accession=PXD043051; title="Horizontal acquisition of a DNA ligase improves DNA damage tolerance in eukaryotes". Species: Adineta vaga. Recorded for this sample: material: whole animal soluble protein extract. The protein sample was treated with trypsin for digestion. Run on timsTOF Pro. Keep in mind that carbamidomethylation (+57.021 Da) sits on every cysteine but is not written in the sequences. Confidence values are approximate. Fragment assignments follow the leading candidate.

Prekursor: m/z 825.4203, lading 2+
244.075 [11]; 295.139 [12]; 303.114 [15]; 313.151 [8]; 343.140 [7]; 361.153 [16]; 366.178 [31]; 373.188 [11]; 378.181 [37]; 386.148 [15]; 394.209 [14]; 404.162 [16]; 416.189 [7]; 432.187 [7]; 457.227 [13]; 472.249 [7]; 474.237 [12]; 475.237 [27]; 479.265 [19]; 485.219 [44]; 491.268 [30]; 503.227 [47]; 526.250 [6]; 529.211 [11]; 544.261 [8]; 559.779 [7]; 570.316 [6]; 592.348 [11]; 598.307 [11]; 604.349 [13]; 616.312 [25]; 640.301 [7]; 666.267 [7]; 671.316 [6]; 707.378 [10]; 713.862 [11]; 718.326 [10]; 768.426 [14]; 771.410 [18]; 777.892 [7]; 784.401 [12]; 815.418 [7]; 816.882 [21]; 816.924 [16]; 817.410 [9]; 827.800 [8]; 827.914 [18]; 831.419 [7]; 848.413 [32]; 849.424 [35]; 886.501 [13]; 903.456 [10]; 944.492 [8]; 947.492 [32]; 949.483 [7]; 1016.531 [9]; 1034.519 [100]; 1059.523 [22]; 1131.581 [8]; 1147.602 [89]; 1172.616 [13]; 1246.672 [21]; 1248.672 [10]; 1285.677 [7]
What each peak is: 303.114 b3; 361.153 y3-NH3; 378.181 y3; 386.148 b4-H2O; 404.162 b4; 457.227 internal-VDEI; 474.237 y4-NH3; 475.237 a5; 485.219 b5-H2O; 491.268 y4; 503.227 b5; 598.307 b6-H2O; 604.349 y5; 616.312 b6; 784.401 b8-H2O; 848.413 y7; 849.424 y7 isotope; 947.492 y8; 1034.519 y9; 1147.602 y10; 1246.672 y11
Best candidate: AACTVLSVDEIICAK
Estimated probability: 99%
Modifications: only the fixed ones
Molecular formula: C69H120N18O24S2
Bond coverage: 9 of 14
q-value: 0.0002
Observed mass: 1648.826 Da
Order taken from the database: A1-C3, D9-E10, C13-K15